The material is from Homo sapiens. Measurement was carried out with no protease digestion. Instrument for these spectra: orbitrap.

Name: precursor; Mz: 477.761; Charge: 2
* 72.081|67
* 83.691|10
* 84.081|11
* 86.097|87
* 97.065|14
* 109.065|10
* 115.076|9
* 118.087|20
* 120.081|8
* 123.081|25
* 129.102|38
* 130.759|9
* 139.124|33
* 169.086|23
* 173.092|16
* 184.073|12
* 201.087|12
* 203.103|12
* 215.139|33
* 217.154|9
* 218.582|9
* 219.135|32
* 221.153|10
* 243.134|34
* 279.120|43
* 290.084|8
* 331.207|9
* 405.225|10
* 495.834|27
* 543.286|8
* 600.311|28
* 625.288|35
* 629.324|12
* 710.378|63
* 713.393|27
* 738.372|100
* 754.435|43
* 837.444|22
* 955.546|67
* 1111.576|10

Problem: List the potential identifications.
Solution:
- AEHRMLVV [0.95]

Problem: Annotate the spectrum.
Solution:
118.087  y1
217.154  y2
754.435  y6
201.087  b2
625.288  b5
738.372  b6
837.444  b7
173.092  a2
710.378  a6
72.081  imm. V
86.097  imm. L/I
Likely co-fragmented peptide: IEIGPDGRV, 2+, precursor 478.26. Ions: b2 243.134, y3 331.207, y5 543.286, y6 600.311, y7 713.393